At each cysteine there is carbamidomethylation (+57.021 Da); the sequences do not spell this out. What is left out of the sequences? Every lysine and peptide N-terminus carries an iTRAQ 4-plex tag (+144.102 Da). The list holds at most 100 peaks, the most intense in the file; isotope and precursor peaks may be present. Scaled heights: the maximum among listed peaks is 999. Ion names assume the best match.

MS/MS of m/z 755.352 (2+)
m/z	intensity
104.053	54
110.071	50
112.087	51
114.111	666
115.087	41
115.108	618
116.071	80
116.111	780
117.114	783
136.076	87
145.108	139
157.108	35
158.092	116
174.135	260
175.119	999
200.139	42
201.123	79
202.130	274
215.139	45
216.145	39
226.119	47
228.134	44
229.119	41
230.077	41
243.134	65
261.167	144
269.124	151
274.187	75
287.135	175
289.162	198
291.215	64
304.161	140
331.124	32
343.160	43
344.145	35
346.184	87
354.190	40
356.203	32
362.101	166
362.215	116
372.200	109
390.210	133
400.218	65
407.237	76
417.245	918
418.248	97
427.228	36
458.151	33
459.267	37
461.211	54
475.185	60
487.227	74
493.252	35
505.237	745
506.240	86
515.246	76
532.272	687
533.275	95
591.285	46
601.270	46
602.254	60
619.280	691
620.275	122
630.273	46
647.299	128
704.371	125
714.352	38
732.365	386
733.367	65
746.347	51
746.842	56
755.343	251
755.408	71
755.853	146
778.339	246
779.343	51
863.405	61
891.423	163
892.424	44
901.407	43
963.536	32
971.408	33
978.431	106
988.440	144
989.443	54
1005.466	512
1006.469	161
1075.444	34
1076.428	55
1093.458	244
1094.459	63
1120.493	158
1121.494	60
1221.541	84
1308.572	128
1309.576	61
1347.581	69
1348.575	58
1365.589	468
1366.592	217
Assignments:
  104.053 imm. M
  112.087 imm. R-NH3
  114.111 tag reporter
  115.108 tag reporter
  116.111 tag reporter
  117.114 tag reporter
  145.108 whole tag
  157.108 y1-H2O
  158.092 y1-NH3
  174.135 a1
  175.119 y1
  200.139 internal-NL-CO
  201.123 internal-DI-CO
  202.130 b1
  215.139 internal-IE-CO
  228.134 internal-NL
  229.119 internal-DI
  230.077 internal-DN
  243.134 internal-IE
  261.167 a2
  287.135 y2-NH3
  289.162 b2
  304.161 y2
  331.124 internal-TDN
  343.160 internal-DNL
  344.145 internal-DDI
  362.101 internal-MDD
  362.215 a3
  372.200 b3-H2O
  390.210 b3
  400.218 y3-NH3
  417.245 y3
  418.248 y3 M+1
  475.185 internal-LMDD
  487.227 b4-H2O
  505.237 b4
  506.240 b4 M+1
  515.246 y4-NH3
  532.272 y4
  533.275 y4 M+1
  591.285 a5
  601.270 b5-H2O
  602.254 b5-NH3
  619.280 b5
  630.273 y5-NH3
  647.299 y5
  704.371 a6
  714.352 b6-H2O
  732.365 b6
  733.367 b6 M+1
  746.347 p-H2O²⁺
  746.842 p-NH3²⁺
  778.339 y6
  779.343 y6 M+1
  863.405 b7
  891.423 y7
  892.424 y7 M+1
  978.431 b8
  988.440 y8-NH3
  989.443 y8-NH3 M+1
  1005.466 y8
  1006.469 y8 M+1
  1075.444 b9-H2O
  1076.428 b9-NH3
  1093.458 b9
  1094.459 b9 M+1
  1120.493 y9
  1121.494 y9 M+1
  1221.541 y10
  1308.572 y11
  1309.576 y11 M+1
Top hit: GSTDNLMDDIER
Estimated probability: 99%
Modifications: only the fixed ones; Bonds covered: 11 of 11; Precursor neutral mass: 1508.689 Da; Order taken from the database: none

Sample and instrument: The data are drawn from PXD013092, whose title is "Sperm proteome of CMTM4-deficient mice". The analysed material came from Mus musculus. Recorded for this sample: material: sperm; itraq mix: Cmtm4 knockout and wild type. Protein cleavage by trypsin. The instrument in this experiment was Q Exactive.